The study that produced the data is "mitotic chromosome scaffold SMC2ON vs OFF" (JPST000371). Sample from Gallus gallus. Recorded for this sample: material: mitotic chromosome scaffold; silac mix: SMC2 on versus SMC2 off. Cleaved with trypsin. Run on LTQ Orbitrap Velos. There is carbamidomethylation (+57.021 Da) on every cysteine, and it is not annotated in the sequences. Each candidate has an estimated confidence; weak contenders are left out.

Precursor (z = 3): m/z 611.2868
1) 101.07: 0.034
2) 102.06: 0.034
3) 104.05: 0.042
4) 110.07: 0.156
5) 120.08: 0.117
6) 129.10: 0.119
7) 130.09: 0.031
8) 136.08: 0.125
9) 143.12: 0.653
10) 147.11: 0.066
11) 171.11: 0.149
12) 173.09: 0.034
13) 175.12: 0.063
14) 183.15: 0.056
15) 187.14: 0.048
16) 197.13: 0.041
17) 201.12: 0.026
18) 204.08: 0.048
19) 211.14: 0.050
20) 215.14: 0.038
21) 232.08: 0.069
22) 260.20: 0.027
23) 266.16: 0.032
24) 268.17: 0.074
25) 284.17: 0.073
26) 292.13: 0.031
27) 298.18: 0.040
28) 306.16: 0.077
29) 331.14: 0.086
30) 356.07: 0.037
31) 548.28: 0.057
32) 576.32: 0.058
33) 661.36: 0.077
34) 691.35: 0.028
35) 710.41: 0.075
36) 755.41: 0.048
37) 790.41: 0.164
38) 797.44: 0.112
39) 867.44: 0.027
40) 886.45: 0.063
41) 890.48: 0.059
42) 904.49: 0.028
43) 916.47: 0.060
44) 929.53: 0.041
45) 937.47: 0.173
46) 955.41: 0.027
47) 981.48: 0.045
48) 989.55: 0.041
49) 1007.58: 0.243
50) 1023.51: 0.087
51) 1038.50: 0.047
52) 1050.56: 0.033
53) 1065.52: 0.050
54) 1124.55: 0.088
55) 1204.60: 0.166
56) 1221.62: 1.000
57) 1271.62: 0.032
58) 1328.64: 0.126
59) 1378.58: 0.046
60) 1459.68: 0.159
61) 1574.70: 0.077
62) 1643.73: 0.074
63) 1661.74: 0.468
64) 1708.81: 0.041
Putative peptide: GISDMGFTHMTEIQHK (firm, 99%)
Modified residues: none | Theoretical neutral mass: 1830.8393 Da | Share of listed intensity explained: 43% | Backbone bonds with an ion: 11 of 15 | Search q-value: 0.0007 | Protein match: ATP-dependent RNA helicase (DDX18, A0A8V0ZNU6) | Protein's organism: Gallus gallus | Measured neutral mass: 1830.839 Da
Fragment matches: 101.07 is immonium Q | 102.06 is immonium E | 104.05 is immonium M | 110.07 is immonium H | 120.08 is immonium F | 129.10 is y_1-H2O | 130.09 is y_1-NH3 | 143.12 is a_2 | 147.11 is y_1 | 171.11 is b_2 | 266.16 is y_2-H2O | 284.17 is y_2 | 755.41 is y_6 | 886.45 is y_7 | 1023.51 is y_8 | 1124.55 is y_9 | 1271.62 is y_10 | 1328.64 is y_11 | 1459.68 is y_12 | 1574.70 is y_13 | 1643.73 is y_14-H2O | 1661.74 is y_14